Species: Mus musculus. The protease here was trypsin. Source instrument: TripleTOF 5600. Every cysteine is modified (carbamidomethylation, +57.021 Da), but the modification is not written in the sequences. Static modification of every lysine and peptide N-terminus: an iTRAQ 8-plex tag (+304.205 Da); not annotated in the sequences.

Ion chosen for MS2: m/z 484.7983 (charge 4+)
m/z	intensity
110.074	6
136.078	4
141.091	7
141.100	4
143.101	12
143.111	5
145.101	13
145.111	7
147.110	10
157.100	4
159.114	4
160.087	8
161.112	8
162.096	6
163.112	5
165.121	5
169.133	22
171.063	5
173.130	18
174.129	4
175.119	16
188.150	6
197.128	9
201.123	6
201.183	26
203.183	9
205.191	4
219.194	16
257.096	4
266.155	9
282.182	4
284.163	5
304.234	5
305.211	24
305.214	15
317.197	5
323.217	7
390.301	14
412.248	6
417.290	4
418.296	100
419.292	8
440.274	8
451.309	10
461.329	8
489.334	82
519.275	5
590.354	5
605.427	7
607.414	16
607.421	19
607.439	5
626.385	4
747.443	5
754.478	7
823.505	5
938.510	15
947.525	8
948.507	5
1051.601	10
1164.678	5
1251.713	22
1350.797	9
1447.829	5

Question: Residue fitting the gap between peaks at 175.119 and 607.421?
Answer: Delta = 432.302; match: lysine (K) with an iTRAQ 8-plex tag (residue mass 432.300).

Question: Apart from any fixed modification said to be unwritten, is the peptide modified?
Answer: No, there is none to report.

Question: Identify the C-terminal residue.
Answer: Arginine, written R.

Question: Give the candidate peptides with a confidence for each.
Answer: LAPVSLLDTDKR
Estimated confidence: secure
Could also be: none

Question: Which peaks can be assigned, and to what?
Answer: 169.133 [int(PV-CO)] | 173.130 [int(SL-CO)] | 175.119 [y1] | 197.128 [int(PV)] | 201.123 [int(SL)] | 305.211 [whole tag] | 390.301 [a1] | 412.248 [y4^2] | 418.296 [b1] | 489.334 [b2] | 607.421 [y2] | 754.478 [b5-H2O] | 823.505 [y4] | 938.510 [y5] | 1051.601 [y6] | 1164.678 [y7] | 1251.713 [y8] | 1350.797 [y9] | 1447.829 [y10]

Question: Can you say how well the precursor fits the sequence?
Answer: The theoretical m/z is 484.7976, which gives an error of +1.4 ppm.

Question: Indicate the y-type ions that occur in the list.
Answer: y1, y2, y4, y5, y6, y7, y8, y9 and y10.